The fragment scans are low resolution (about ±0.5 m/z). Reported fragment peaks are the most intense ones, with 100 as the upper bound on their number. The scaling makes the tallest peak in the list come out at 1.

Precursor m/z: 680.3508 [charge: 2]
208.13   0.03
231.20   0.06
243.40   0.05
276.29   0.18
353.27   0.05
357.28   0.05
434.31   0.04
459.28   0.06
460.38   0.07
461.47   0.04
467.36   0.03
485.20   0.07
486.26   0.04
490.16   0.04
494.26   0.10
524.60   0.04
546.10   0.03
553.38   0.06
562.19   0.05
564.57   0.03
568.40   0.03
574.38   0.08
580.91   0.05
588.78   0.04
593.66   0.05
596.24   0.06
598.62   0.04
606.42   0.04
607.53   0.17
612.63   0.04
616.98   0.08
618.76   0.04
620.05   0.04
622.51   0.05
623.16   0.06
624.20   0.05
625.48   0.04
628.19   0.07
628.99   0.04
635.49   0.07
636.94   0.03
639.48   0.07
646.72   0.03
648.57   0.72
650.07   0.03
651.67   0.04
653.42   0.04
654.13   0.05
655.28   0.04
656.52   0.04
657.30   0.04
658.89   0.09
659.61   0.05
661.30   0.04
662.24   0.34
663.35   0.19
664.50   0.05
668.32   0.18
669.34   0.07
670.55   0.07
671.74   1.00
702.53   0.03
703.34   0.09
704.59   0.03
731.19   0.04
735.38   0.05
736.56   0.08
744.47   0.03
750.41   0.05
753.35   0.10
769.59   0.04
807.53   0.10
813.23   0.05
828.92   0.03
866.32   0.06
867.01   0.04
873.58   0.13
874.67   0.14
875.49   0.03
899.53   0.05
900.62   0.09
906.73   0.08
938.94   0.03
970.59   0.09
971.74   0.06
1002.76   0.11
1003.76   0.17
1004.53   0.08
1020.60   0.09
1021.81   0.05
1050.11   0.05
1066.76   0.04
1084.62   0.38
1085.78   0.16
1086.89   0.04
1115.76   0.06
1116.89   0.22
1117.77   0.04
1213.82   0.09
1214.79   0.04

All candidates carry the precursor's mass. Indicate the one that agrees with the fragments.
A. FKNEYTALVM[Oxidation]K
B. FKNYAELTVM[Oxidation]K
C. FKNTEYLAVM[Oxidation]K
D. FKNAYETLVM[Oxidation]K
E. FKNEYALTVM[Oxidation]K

B: FKNYAELTVM[Oxidation]K. Looking at matched b and y ions, we get 7 for A, 14 for B, 8 for C, 12 for D and 10 for E.

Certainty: near certain
Fragment matches: 494.26 y4, 607.53 y5, 807.53 y7, 970.59 y8, 1084.62 y9, 276.29 b2, 553.38 b4, 753.35 b6, 1213.82 b10, 606.42 b5-H2O, 735.38 b6-H2O, 671.74 parent-H2O^2, 971.74 y8 M+1, 1085.78 y9 M+1, 1214.79 b10 M+1